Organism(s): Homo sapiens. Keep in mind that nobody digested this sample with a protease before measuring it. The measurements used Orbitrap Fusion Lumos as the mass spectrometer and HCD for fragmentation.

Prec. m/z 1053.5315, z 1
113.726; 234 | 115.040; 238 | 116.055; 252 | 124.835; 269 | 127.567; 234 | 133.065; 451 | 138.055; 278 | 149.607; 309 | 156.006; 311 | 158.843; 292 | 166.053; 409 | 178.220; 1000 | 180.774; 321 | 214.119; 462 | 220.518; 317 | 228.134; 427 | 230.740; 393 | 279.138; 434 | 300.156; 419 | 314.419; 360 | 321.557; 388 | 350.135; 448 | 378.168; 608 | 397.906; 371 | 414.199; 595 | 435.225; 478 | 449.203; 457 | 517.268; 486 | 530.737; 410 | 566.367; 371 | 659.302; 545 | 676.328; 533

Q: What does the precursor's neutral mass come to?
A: That works out to 1052.524 Da: (m/z − 1.00728) × 1.

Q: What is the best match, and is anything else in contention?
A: VYDALNVLM[Oxidation]
Assignment confidence: 99%
Also possible: none

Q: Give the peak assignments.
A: 378.168 is b(3) | 414.199 is DALN internal | 659.302 is b(6)-NH3 | 676.328 is b(6) | 449.203 is b(4) | 350.135 is YDA internal | 279.138 is y(2) | 300.156 is DAL internal | 166.053 is y(1)

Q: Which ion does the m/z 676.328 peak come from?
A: m/z 676.328: b(6), the first 6 residues (VYDALN), charge 1+.